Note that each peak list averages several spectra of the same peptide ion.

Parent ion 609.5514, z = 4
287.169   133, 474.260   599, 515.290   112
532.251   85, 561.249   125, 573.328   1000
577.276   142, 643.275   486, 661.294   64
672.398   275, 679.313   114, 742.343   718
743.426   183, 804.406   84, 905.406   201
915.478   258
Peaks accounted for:
573.328  y_5
742.343  b_7
474.260  y_4
643.275  b_6
672.398  y_6
915.478  y_9
905.406  b_8
743.426  y_7
287.169  y_5++
Best match: HFDTAAVYNTEASLGDAVVEAVR (very likely, 90%)
Modified residues: none
Bond coverage: 8 of 22
Stretches of unproven order: H1-A6, N9-L14, G15-D16, E20-R23

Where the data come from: Organism(s): Zea mays. Acquired with CID fragmentation.